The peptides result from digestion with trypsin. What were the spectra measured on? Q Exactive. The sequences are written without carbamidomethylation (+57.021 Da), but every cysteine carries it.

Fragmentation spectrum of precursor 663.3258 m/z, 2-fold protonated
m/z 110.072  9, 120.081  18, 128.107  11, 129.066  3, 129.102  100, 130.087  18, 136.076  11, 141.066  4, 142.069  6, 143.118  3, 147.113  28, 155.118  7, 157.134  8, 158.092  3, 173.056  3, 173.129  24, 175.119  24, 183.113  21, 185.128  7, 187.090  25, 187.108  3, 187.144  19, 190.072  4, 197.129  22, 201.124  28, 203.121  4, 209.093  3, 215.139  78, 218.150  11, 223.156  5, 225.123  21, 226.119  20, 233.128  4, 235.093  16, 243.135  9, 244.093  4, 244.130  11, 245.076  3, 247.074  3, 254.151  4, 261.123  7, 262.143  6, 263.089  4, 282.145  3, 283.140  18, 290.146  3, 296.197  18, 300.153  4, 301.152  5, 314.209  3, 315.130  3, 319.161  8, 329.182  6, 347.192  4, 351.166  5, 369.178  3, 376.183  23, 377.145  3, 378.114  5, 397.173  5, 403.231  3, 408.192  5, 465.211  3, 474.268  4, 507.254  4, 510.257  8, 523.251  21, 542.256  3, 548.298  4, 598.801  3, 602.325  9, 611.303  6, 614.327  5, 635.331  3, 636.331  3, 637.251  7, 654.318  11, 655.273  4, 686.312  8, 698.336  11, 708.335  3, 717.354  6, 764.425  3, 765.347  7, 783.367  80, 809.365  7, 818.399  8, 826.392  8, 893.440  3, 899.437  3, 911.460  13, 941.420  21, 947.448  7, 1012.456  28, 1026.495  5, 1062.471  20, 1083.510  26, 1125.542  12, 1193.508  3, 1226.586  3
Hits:
1. VTLADQSTYEAK | 0.90
Chemical formula: C57H92N14O22 | Matched intensity: 34% | Stretches of unproven order: none
Peak labels: 129.102 = y1-H2O | 130.087 = y1-NH3 | 136.076 = immonium Y | 147.113 = y1 | 173.129 = a2 | 183.113 = b2-H2O | 201.124 = b2 | 218.150 = y2 | 296.197 = b3-H2O | 300.153 = internal LAD | 314.209 = b3 | 315.130 = internal ADQ | 329.182 = y3-H2O | 347.192 = y3 | 510.257 = y4 | 611.303 = y5 | 698.336 = y6 | 809.365 = y7-NH3 | 826.392 = y7 | 941.420 = y8 | 1012.456 = y9 | 1125.542 = y10 | 1226.586 = y11